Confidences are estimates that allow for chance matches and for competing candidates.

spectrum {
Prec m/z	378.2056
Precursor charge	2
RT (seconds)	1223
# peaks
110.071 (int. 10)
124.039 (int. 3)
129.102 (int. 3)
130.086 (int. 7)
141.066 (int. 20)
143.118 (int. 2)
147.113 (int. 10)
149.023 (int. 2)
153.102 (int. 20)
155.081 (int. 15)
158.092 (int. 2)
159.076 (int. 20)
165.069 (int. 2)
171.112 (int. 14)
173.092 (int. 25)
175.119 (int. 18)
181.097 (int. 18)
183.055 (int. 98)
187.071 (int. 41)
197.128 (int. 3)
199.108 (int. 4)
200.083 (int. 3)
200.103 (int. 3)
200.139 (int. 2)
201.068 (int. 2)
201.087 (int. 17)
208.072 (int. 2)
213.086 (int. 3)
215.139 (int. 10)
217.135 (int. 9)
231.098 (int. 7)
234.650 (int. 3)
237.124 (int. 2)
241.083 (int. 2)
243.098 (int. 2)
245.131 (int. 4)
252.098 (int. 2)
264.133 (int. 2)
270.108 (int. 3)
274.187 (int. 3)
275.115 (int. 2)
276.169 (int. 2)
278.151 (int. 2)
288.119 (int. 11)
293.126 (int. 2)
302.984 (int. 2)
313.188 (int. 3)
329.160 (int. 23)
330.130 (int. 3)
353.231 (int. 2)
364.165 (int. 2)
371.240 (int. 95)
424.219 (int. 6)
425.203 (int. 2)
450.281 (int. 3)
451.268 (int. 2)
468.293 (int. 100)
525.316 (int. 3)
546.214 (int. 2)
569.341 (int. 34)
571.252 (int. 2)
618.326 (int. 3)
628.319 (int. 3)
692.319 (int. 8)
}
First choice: GETPPVR
Conf.: high, 98%
Calculated mass: 754.3974 Da
Precursor error: -0.9 ppm
Share of listed intensity explained: 53%
Cleavages seen: 5 of 6
Marked peaks:
468.293: y_4
371.240: y_3
187.071: b_2
569.341: y_5
159.076: a_2
175.119: y_1
181.097: TP-H2O internal
171.112: TP-CO internal
288.119: b_3
231.098: ET internal
199.108: TP internal
197.128: PV internal
270.108: b_3-H2O
274.187: y_2
234.650: y_4++
213.086: ET-H2O internal
450.281: y_4-H2O
276.169: y_5-H2O++
425.203: ETPP internal
353.231: y_3-H2O
158.092: y_1-NH3
451.268: y_4-NH3

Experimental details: Sample source (organism): Homo sapiens. Proteolysis: trypsin. The fragments were produced by HCD.